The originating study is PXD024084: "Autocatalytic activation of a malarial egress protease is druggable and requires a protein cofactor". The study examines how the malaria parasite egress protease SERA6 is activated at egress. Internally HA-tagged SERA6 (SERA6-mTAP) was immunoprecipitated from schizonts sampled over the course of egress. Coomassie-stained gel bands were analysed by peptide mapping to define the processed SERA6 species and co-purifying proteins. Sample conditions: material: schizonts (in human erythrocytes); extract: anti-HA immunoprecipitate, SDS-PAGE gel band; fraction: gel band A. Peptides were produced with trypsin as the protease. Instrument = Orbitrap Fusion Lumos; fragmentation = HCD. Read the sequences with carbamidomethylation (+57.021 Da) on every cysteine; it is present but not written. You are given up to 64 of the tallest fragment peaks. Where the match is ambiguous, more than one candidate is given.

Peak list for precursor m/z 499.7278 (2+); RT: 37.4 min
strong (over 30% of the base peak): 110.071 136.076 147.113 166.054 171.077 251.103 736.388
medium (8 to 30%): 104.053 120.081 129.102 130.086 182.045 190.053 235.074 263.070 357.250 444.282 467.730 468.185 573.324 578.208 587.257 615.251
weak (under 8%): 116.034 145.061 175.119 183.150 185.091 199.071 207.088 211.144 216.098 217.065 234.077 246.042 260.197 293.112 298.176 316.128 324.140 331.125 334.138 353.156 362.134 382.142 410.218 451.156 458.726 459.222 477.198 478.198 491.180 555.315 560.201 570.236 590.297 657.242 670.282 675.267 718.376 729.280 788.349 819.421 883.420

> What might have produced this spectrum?
DM[Oxidation]YESPIK [99%]

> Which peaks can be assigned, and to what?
[(136.076, "immonium Y"), (736.388, "y6"), (147.113, "y1"), (444.282, "y4"), (357.250, "y3"), (235.074, "a2"), (263.070, "b2"), (104.053, "immonium M"), (130.086, "y1-17"), (467.730, "p-64^2"), (129.102, "y1-18"), (573.324, "y5"), (578.208, "b5-64"), (183.150, "int(PI-28)"), (199.071, "b2-64"), (883.420, "y7"), (211.144, "int(PI)"), (185.091, "int(SP)"), (491.180, "b4-64"), (555.315, "y5-18"), (293.112, "int(YE)"), (819.421, "y7-64"), (260.197, "y2"), (298.176, "int(SPI)"), (718.376, "y6-18"), (788.349, "b7-64"), (362.134, "b3-64"), (675.267, "b6-64"), (477.198, "int(YESP)")]

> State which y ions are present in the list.
y1, y2, y3, y4, y5, y6 and y7.

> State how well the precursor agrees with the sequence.
With a calculated m/z of 499.7286, the error comes to -1.6 ppm.

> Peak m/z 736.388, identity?
Identity of m/z 736.388: y6 - the last 6 residues (YESPIK), charge 1+.

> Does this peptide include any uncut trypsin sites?
No missed sites.